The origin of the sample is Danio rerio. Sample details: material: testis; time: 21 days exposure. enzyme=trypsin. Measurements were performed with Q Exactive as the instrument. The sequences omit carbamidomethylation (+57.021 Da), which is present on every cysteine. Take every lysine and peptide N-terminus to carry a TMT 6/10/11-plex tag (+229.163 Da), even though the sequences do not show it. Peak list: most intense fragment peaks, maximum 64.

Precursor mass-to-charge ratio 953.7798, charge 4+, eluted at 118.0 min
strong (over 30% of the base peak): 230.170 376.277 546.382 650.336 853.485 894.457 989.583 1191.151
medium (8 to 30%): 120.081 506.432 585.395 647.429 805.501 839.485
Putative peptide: AFSDPFVQNLKPSLVYDLAQMPSGTTGLK, 90%
PTMs: only the fixed ones; Formula: C166[13C]12H282N37[15N]3O49S; Error: +1.6 ppm; Matched intensity: 88%; Cleavages seen: 8 of 28; Protein's organism: Danio rerio; Residues the ladder does not order: A1-D4, P5-F6, V7-K11, P12-M21, P22-S23, G24-T25, G27-L28
Marked peaks: 120.081 = imm. F, 230.170 = whole tag, 376.277 = y1, 546.382 = y3, 585.395 = internal-NLK, 647.429 = y4, 650.336 = b4, 805.501 = y6, 853.485 = b11^2+, 894.457 = b6, 989.583 = y8